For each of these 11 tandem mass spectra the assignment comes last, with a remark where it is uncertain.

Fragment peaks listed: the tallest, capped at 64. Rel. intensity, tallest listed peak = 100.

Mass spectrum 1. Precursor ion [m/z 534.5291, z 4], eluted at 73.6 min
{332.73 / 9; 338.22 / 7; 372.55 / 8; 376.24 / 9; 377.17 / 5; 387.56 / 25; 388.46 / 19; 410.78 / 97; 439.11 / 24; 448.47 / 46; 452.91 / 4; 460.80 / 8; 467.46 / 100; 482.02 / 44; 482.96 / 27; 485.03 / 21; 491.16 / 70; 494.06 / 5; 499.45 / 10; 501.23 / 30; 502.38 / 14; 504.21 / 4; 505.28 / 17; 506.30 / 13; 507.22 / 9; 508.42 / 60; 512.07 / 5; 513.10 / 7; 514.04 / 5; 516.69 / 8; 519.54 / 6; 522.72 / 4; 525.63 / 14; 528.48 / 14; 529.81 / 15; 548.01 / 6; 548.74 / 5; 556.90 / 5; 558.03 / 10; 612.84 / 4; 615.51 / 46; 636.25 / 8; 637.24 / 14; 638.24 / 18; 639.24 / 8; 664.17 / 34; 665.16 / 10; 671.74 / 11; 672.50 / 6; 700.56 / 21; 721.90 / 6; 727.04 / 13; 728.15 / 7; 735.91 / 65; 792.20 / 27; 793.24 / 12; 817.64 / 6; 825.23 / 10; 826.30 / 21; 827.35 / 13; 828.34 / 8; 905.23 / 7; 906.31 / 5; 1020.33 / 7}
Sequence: (tmt)-RYTVEHVDLGAYYYR at M+1, probability 0.99
Mods: a TMT 6/10/11-plex tag on the N-terminus
Calculated mass: 2133.0846 Da
Intensity explained: 59%
Identified fragments:
* 338.22 = y2 +YR
* 501.23 = y3 +Y
* 664.17 = y4 +Y
* 332.73 = y4++
* 792.20 = y6 +GA
* 905.23 = y7 +L
* 1020.33 = y8 +D
* 508.42 = b6++
* 558.03 = b7++ +V
* 615.51 = b8++ +D
* 410.78 = b8+++
* 671.74 = b9++ +L
* 448.47 = b9+++
* 700.56 = b10++ +G
* 467.46 = b10+++
* 735.91 = b11++ +A
* 491.16 = b11+++
* 727.04 = b11-H2O++
* 529.81 = parent-H2O++++
* 665.16 = y4 13C
* 906.31 = y7 13C

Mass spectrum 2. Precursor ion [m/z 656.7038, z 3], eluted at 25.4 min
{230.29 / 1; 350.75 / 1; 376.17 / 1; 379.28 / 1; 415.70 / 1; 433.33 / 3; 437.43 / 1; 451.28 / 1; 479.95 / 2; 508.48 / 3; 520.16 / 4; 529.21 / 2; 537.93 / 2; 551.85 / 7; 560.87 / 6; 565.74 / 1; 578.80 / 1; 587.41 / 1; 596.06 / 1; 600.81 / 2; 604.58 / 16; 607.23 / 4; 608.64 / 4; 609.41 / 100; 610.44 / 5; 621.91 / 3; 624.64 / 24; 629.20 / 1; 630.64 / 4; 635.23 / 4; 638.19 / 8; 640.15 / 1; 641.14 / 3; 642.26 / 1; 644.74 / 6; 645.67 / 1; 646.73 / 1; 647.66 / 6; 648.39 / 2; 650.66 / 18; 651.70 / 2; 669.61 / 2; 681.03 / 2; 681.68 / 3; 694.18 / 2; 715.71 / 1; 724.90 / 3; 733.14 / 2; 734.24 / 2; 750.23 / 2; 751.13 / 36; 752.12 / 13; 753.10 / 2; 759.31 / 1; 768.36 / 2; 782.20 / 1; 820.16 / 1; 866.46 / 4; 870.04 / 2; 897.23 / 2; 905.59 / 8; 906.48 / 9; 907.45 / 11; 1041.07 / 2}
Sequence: (tmt)-K(tmt)LGGSGGSN(deam)GSSSGK(tmt), probability 0.98
Mods: a TMT 6/10/11-plex tag on the N-terminus, a TMT 6/10/11-plex tag on K1, deamidation on N9 and a TMT 6/10/11-plex tag on K15
Calculated mass: 1967.0892 Da
Intensity explained: 53%
Identified fragments:
* 433.33 = y2 +GK(tmt)
* 520.16 = y3 +S
* 607.23 = y4 +S
* 694.18 = y5 +S
* 751.13 = y6 +G
* 866.46 = y7 +N(deam)
* 508.48 = b7++
* 551.85 = b8++ +S
* 609.41 = b9++ +N(deam)
* 724.90 = b12++ +GSS
* 650.66 = parent-H2O+++
* 752.12 = y6 13C

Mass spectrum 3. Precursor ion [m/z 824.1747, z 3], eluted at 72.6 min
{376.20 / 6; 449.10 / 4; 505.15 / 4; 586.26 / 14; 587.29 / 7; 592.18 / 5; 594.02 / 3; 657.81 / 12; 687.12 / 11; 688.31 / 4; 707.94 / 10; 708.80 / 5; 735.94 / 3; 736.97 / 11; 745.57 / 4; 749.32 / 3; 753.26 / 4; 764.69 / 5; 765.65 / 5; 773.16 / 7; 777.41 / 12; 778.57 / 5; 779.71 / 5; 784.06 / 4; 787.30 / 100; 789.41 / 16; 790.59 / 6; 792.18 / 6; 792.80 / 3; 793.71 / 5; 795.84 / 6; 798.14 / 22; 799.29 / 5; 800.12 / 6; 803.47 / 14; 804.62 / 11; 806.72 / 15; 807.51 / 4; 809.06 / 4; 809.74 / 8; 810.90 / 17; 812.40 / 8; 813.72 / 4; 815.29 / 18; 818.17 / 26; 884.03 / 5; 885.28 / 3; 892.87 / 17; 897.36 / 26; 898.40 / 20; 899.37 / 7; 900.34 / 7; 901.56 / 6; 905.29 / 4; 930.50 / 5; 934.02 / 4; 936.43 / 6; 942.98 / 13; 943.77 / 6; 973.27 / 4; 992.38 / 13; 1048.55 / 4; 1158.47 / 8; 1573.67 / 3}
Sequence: (tmt)-K(tmt)ISLPGQMTGTPITPLK(tmt) at M+1, probability 0.99
Mods: a TMT 6/10/11-plex tag on the N-terminus, a TMT 6/10/11-plex tag on K1 and a TMT 6/10/11-plex tag on K17
Calculated mass: 2468.5009 Da
Intensity explained: 35%
Identified fragments:
* 376.20 = y1 +K(tmt)
* 586.26 = y3 +PL
* 687.12 = y4 +T
* 897.36 = y6 +PI
* 449.10 = y6++
* 736.97 = y12++
* 885.28 = y15++ +SLP
* 787.30 = b3 +(tmt)-K(tmt)IS
* 657.81 = b8++
* 707.94 = b9++ +T
* 942.98 = b14++
* 688.31 = y4 13C

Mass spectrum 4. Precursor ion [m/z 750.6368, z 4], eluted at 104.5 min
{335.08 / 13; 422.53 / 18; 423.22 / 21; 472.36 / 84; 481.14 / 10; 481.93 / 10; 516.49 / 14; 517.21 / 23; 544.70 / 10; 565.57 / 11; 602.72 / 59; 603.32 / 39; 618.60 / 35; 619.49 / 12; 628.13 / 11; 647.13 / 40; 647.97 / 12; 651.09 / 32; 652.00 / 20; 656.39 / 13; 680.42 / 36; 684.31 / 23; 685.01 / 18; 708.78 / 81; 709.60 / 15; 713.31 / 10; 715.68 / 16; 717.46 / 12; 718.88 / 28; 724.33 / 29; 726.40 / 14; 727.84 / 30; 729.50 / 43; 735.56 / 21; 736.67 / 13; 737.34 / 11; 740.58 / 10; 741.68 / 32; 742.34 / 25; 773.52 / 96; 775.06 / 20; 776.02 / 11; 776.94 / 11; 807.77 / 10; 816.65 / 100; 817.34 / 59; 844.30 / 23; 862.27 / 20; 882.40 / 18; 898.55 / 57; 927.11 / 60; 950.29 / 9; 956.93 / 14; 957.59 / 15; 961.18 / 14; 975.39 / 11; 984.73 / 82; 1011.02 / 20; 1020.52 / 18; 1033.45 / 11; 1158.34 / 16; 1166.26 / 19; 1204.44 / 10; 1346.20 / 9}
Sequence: (tmt)-VVTVFSVADGYSENN(deam)VFYGHHAK(tmt), probability 0.50 / (tmt)-VVTVFSVADGYSEN(deam)NVFYGHHAK(tmt), probability 0.45
Identified fragments (best match):
* 708.78 = y10++
* 773.52 = y11++ +E
* 816.65 = y12++ +S
* 898.55 = y13++ +Y
* 927.11 = y14++ +G
* 618.60 = y14+++
* 984.73 = y15++ +D
* 680.42 = y16+++ +A
* 684.31 = b11++
* 727.84 = b12++ +S
* 956.93 = b16++
* 718.88 = b12-H2O++

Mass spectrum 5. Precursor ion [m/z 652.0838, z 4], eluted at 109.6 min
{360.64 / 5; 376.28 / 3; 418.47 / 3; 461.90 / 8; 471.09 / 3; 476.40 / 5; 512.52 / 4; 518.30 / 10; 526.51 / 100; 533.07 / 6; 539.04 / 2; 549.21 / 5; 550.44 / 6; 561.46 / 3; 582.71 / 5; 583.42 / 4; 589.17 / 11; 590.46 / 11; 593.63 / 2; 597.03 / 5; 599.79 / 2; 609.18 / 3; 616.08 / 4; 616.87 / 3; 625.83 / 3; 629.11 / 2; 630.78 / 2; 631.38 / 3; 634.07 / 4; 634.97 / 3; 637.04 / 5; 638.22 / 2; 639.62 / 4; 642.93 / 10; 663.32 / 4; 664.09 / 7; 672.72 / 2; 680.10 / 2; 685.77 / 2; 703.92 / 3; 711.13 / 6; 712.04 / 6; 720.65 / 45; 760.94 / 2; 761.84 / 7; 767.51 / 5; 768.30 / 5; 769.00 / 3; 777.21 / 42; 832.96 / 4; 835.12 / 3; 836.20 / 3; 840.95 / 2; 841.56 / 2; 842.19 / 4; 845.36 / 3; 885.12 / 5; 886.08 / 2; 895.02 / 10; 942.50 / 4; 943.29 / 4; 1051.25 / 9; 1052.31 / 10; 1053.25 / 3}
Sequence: (tmt)-VFIMDSC(cam)DELIPEYLNFIR at M+2, probability 0.98
Mods: a TMT 6/10/11-plex tag on the N-terminus and carbamidomethylation on C7
Calculated mass: 2602.3014 Da
Intensity explained: 47%
Identified fragments:
* 549.21 = y4
* 1051.25 = y8
* 526.51 = y8++
* 703.92 = y11++ +ELI
* 942.50 = y15++
* 589.17 = b3 +(tmt)-VFI
* 720.65 = b10++
* 777.21 = b11++ +I

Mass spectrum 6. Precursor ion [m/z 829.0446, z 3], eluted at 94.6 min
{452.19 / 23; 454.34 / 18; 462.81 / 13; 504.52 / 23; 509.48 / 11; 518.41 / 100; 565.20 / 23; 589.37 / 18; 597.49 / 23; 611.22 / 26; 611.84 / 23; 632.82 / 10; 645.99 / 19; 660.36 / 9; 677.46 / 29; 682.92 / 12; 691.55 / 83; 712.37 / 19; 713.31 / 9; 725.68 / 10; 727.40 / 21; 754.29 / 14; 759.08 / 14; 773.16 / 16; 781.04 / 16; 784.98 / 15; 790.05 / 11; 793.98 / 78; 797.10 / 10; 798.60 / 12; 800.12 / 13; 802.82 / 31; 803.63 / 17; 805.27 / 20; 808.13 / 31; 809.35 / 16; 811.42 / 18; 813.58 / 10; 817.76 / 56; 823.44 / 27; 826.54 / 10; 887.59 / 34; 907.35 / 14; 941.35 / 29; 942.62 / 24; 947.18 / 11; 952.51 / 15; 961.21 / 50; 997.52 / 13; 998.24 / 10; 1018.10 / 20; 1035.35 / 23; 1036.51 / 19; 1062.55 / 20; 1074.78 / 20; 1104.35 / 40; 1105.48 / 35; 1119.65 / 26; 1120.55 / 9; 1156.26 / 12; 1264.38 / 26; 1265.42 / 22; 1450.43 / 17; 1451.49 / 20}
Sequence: (tmt)-QN(-nh3)HESVQWC(cam)YDNFINYR, probability 0.45 / (tmt)-Q(-nh3)NHESVQWC(cam)YDNFINYR, probability 0.25
Identified fragments (best match):
* 452.19 = y3 +NYR
* 565.20 = y4 +I
* 712.37 = y5 +F
* 941.35 = y7 +DN
* 1104.35 = y8 +Y
* 1264.38 = y9 +C(cam)
* 632.82 = y9++
* 1450.43 = y10 +W
* 725.68 = y10++
* 790.05 = y11++ +Q
* 947.18 = y14++ +ESV
* 907.35 = b6
* 454.34 = b6++
* 1035.35 = b7 +Q
* 518.41 = b7++
* 611.22 = b8++ +W
* 691.55 = b9++ +C(cam)
* 887.59 = b12++ +YDN
* 961.21 = b13++ +F
* 808.13 = b5 or y6-H2O
* 713.31 = y5 13C
* 1036.51 = b7 13C
* 1105.48 = y8 13C
* 1265.42 = y9 13C
* 1451.49 = y10 13C

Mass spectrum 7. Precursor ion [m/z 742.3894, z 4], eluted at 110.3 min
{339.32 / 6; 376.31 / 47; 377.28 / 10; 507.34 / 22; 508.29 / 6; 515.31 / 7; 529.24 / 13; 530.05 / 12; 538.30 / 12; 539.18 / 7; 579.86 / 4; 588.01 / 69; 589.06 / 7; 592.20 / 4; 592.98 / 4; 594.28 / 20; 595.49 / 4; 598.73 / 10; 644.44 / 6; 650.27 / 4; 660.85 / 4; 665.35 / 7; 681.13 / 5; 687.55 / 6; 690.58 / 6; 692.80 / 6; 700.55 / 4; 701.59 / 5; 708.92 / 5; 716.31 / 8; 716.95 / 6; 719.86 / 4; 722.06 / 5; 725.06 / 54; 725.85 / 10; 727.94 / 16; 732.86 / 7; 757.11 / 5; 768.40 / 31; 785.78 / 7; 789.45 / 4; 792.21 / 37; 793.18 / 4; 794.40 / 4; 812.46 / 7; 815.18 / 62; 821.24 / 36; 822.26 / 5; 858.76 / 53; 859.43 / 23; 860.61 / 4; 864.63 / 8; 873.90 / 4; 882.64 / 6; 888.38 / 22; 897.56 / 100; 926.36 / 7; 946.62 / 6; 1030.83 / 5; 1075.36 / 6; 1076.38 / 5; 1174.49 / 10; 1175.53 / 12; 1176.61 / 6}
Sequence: (tmt)-LTAPSC(cam)SEVPLQGYQQALEASMK(tmt), probability 0.99
Mods: a TMT 6/10/11-plex tag on the N-terminus, carbamidomethylation on C6 and a TMT 6/10/11-plex tag on K23
Calculated mass: 2965.5295 Da
Intensity explained: 36%
Identified fragments:
* 376.31 = y1 +K(tmt)
* 507.34 = y2 +M
* 594.28 = y3 +S
* 665.35 = y4 +A
* 727.94 = y11++
* 792.21 = y12++ +Q
* 515.31 = b3 +(tmt)-LTA
* 859.43 = b6 +PSC(cam)
* 1075.36 = b8 +SE
* 538.30 = b8++
* 1174.49 = b9 +V
* 588.01 = b9++
* 888.38 = y14-H2O++ or y14-NH3++
* 377.28 = y1 13C
* 508.29 = y2 13C
* 860.61 = b6 13C
* 1076.38 = b8 13C

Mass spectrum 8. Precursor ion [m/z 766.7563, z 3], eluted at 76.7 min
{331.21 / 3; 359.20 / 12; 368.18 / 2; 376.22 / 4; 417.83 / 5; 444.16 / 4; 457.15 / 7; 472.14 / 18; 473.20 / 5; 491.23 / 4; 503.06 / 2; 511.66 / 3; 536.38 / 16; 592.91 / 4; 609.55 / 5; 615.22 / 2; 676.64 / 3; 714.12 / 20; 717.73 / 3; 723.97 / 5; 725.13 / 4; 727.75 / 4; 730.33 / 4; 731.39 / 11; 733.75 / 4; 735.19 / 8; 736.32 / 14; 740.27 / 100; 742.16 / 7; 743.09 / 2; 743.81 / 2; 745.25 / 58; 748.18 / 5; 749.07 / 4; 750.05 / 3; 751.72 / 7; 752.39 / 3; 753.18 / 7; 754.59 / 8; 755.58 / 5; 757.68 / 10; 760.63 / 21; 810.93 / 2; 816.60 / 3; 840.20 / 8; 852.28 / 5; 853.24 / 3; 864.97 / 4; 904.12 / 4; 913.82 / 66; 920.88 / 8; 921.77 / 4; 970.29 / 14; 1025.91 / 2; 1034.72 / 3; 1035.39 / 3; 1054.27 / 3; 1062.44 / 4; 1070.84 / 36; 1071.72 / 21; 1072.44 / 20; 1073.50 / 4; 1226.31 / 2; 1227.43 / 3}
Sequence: (tmt)-EIPPSVC(cam)TLPC(cam)K(tmt)PGQR at M+1, probability 0.99
Mods: a TMT 6/10/11-plex tag on the N-terminus, carbamidomethylation on C7, carbamidomethylation on C11 and a TMT 6/10/11-plex tag on K12
Calculated mass: 2296.2437 Da
Intensity explained: 32%
Identified fragments:
* 457.15 = y4
* 536.38 = y7++ +PC(cam)K(tmt)
* 592.91 = y8++ +L
* 816.60 = y12++
* 864.97 = y13++ +P
* 913.82 = y14++ +P
* 970.29 = y15++ +I
* 359.20 = b1 +(tmt)-E
* 472.14 = b2 +I
* 852.28 = b6
* 920.88 = b12++
* 736.32 = b5-NH3
* 331.21 = a1
* 444.16 = a2
* 760.63 = parent-H2O+++
* 473.20 = b2 13C
* 853.24 = b6 13C

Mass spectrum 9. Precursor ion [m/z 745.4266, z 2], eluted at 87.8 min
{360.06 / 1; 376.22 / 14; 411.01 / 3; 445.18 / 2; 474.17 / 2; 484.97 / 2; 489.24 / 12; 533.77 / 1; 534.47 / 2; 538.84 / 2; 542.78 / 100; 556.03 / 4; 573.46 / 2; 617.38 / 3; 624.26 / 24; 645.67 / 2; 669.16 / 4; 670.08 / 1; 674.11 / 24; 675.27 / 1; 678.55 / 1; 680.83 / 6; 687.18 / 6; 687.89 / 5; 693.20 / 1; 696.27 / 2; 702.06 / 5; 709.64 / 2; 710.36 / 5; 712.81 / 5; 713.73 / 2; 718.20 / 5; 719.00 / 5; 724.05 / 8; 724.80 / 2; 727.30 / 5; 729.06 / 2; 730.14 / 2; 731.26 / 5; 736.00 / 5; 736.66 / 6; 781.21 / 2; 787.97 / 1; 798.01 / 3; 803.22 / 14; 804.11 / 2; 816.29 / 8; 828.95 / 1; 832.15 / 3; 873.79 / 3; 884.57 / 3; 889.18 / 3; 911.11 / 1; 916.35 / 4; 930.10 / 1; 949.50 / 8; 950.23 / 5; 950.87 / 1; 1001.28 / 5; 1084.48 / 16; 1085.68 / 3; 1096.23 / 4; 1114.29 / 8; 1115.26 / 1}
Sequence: ELYPALEGQLK(tmt), probability 0.99
Mods: a TMT 6/10/11-plex tag on K11
Calculated mass: 1488.8391 Da
Intensity explained: 67%
Identified fragments:
* 376.22 = y1 +K(tmt)
* 489.24 = y2 +L
* 617.38 = y3 +Q
* 674.11 = y4 +G
* 803.22 = y5 +E
* 916.35 = y6 +L
* 1084.48 = y8 +PA
* 542.78 = y8++
* 624.26 = y9++ +Y
* 680.83 = y10++ +L
* 687.18 = b6
* 816.29 = b7 +E
* 1001.28 = b9 +GQ
* 1114.29 = b10 +L
* 556.03 = b5-H2O
* 669.16 = b6-H2O
* 670.08 = b6-H2O 13C
* 675.27 = y4 13C
* 804.11 = y5 13C
* 1085.68 = y8 13C
* 1115.26 = b10 13C

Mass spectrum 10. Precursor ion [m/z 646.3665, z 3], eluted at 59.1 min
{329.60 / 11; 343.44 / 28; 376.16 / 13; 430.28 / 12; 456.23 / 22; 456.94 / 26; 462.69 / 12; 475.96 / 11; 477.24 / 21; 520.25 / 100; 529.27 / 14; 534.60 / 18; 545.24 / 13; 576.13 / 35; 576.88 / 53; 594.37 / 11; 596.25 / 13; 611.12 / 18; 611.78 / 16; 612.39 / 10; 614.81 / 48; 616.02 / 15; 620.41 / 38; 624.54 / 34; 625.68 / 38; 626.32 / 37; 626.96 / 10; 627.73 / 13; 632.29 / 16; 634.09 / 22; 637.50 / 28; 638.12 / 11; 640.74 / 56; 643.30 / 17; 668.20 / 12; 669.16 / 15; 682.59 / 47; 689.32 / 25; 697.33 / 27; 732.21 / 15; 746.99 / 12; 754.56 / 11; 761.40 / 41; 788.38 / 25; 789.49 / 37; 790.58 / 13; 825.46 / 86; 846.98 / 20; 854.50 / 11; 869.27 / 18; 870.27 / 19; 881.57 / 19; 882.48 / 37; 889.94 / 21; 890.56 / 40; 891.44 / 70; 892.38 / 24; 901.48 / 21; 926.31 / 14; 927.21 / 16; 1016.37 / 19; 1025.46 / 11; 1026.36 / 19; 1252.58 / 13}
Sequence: (tmt)-EAVRPEVGPEVQQLR at M+1, probability 0.99
Mods: a TMT 6/10/11-plex tag on the N-terminus
Calculated mass: 1935.0741 Da
Intensity explained: 19%
Identified fragments:
* 643.30 = y5
* 926.31 = y8 +GPE
* 1025.46 = y9 +V
* 626.32 = y11++ +PE
* 789.49 = y14++ +AVR
* 430.28 = b2 +(tmt)-EA
* 529.27 = b3 +V
* 343.44 = b4++ +R
* 456.23 = b6++ +PE
* 534.60 = b8++ +VG
* 697.33 = b11++ +PEV
* 761.40 = b12++ +Q
* 881.57 = b14++ +QL

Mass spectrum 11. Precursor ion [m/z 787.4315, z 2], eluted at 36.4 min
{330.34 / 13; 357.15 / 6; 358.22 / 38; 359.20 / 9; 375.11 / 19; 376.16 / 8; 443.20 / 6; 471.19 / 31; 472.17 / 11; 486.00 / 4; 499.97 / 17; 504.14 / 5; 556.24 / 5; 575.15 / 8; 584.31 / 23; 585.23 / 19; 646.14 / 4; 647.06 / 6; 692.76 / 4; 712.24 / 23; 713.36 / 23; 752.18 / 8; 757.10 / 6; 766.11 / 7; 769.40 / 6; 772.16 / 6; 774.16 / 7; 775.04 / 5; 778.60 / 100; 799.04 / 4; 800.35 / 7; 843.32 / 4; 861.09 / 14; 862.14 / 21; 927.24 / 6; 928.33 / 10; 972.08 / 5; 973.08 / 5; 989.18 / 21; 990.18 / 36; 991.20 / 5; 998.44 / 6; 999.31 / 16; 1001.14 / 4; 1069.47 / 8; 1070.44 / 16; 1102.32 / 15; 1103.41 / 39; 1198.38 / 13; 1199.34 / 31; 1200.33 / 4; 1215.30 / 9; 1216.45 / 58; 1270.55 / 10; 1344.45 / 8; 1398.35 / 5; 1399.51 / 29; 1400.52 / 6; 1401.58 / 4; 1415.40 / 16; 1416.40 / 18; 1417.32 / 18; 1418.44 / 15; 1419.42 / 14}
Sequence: (tmt)-QLLQSQAAEAER at M+1, probability 0.90 / (tmt)-QLLQ(deam)SQAAEAER, probability 0.10
Mods: a TMT 6/10/11-plex tag on the N-terminus
Calculated mass: 1571.8470 Da
Intensity explained: 43%
Identified fragments (best match):
* 375.11 = y3 +AER
* 504.14 = y4 +E
* 575.15 = y5 +A
* 646.14 = y6 +A
* 774.16 = y7 +Q
* 861.09 = y8 +S
* 989.18 = y9 +Q
* 1102.32 = y10 +L
* 1215.30 = y11 +L
* 358.22 = b1 +(tmt)-Q
* 471.19 = b2 +L
* 584.31 = b3 +L
* 712.24 = b4 +Q
* 927.24 = b6 +SQ
* 998.44 = b7 +A
* 1069.47 = b8 +A
* 357.15 = y3-H2O
* 757.10 = y7-NH3
* 843.32 = y8-H2O
* 443.20 = a2
* 556.24 = a3
* 1198.38 = b9 or y11-NH3
* 778.60 = parent-NH3++
* 359.20 = b1 13C
* 472.17 = b2 13C

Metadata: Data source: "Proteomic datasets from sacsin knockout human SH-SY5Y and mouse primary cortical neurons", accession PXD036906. In terms of species, the sample is from Mus musculus. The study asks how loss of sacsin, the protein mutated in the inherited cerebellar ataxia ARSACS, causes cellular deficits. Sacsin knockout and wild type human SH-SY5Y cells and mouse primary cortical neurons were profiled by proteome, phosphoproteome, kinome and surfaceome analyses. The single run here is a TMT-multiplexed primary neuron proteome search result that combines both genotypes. Peptides were generated by digestion with trypsin. How were the ions fragmented? By CID. Fragment tolerance: 0.5 m/z.